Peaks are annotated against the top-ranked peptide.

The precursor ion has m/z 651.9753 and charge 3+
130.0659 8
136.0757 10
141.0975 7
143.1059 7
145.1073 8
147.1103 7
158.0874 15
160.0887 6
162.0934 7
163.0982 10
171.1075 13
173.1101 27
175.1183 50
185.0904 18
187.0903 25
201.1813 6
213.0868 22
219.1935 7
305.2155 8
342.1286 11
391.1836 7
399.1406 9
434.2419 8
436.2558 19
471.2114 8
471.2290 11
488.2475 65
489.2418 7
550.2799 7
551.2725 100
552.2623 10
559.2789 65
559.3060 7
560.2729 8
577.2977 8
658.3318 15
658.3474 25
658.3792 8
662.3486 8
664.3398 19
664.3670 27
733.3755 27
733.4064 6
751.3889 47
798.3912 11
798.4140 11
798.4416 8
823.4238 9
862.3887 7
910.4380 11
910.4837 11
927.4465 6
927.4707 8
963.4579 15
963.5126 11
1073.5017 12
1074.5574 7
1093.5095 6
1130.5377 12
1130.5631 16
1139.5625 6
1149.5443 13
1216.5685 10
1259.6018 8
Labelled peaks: 175.12 y1, 488.25 y4, 559.28 y5, 658.35 y6, 862.39 y8, 436.26 b1, 551.27 b2, 664.37 b3, 751.39 b4, 963.46 b6, 1149.54 b8, 471.21 y4-NH3, 927.45 y9-CH4SO, 733.38 b4-H2O, 185.09 internal SP, 213.09 internal PD, 342.13 internal PDE
Proposed peptide: (itraq8)-MDLSPDEGM(ox)VAPTDR, very high
Modified residues: an iTRAQ 8-plex tag on the N-terminus and oxidation on M9
Elemental formula: C73[13C]7H132N21[15N]O30S2
Precursor error: -4.4 ppm
Intensity explained: 53%
Cleavages seen: 11 of 14
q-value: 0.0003
Protein match: Microtubule-associated protein (MAP4, A0ABI8AQJ9)
Location: 365-379
Species: Felis catus
Measured neutral mass: 1952.904 Da
Residues the ladder does not order: P5-D6, P12-D14

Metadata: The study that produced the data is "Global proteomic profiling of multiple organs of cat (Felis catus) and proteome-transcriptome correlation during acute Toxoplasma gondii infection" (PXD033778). In terms of species, the sample is from Felis catus. Sample conditions: time: 7 days post-infection. enzyme=trypsin. For these measurements the instrument was TripleTOF 5600.